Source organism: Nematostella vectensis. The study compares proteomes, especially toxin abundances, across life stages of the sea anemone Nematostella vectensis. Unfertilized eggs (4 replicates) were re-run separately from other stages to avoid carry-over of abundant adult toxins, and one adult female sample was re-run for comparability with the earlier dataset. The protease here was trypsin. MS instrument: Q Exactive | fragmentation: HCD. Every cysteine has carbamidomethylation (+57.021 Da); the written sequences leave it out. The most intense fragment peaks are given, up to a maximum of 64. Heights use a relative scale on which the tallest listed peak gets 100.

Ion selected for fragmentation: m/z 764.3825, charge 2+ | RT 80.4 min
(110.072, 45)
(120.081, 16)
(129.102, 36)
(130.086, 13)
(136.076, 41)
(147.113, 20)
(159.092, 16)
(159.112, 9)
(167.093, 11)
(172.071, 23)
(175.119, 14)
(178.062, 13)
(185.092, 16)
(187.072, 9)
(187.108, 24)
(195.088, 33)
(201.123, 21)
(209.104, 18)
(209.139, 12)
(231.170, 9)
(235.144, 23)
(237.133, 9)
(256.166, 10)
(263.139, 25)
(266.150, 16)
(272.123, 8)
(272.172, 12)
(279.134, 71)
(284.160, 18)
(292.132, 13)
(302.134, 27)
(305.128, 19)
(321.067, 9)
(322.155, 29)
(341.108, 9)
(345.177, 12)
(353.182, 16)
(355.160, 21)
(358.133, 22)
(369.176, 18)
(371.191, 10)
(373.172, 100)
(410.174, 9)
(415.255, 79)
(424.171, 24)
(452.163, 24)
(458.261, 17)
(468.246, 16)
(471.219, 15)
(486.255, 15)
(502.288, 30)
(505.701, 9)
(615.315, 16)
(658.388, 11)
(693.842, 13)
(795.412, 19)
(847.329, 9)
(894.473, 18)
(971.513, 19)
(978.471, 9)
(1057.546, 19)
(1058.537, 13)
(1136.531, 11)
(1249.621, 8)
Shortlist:
* [Carbamyl]-QADLYVSEGLHPR | leaning
Precursor neutral mass: 1526.750 Da
Assigned peaks: imm H at 110.072, imm Y at 136.076, b1 at 172.071, y1 at 175.119, y2 at 272.172, b3-NH3 at 341.108, b3 at 358.133, b4 at 471.219, y7 at 795.412, y8 at 894.473, y9 at 1057.546